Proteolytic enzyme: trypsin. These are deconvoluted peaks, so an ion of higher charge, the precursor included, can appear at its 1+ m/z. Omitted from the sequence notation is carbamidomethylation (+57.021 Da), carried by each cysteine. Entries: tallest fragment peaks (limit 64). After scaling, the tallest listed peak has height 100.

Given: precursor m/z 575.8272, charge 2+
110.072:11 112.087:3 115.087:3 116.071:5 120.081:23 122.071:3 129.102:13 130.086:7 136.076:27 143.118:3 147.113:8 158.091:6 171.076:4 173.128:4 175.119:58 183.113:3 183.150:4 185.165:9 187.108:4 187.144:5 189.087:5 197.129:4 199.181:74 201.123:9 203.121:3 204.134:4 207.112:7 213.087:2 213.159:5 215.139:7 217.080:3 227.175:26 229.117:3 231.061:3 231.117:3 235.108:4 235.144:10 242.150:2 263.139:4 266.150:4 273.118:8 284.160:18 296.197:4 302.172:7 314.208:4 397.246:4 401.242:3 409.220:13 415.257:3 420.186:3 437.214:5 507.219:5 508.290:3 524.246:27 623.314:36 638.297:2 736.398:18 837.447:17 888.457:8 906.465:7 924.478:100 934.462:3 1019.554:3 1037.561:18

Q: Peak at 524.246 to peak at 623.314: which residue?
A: Delta = 99.068; match: valine (V) (residue mass 99.068).

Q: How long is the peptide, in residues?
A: 10 residues.

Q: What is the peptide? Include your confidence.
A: ILSTLVSFDR
Estimated confidence: 99%

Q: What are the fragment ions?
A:
mz,ion
112.087,Imm-R-NH3
120.081,Imm-F
158.091,y(1)-NH3
171.076,int. ST-H2O
173.128,int. LS-CO
175.119,y(1)
183.113,int. LS-H2O
185.165,int. LV-CO
187.108,int. VS
187.144,int. TL-CO
189.087,int. ST
197.129,int. TL-H2O
199.181,a(2)
201.123,int. LS
207.112,int. SF-CO
213.159,int. LV
215.139,int. TL
227.175,b(2)
235.108,int. SF
273.118,y(2)-NH3
284.160,int. LST-H2O
296.197,b(3)-H2O
302.172,int. LST
314.208,b(3)
397.246,b(4)-H2O
401.242,int. STLV
415.257,b(4)
420.186,y(3)-NH3
437.214,y(3)
507.219,y(4)-NH3
524.246,y(4)
623.314,y(5)
736.398,y(6)
837.447,y(7)
906.465,y(8)-H2O
924.478,y(8)
1019.554,y(9)-H2O
1037.561,y(9)